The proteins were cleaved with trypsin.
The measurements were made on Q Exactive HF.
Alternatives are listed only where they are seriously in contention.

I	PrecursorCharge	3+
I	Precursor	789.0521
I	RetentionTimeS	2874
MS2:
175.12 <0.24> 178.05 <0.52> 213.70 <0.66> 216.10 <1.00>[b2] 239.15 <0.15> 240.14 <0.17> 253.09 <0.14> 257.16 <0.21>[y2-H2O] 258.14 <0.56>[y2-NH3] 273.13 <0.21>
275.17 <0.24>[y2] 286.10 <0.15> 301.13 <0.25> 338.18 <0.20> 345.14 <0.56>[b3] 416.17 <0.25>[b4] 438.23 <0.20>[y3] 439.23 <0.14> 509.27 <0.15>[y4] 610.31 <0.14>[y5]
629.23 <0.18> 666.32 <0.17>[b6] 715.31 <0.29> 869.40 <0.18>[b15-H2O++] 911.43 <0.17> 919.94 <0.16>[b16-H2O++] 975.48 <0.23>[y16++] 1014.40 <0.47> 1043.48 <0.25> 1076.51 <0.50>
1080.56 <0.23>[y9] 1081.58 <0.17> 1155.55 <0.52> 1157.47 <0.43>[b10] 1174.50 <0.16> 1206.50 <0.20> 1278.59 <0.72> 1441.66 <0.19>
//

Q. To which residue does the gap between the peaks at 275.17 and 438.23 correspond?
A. The step is 163.06; tyrosine (Y) has residue mass 163.06 and matches it.

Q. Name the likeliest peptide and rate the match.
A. TNEALHDFNDKLQQTTAYQK (99%)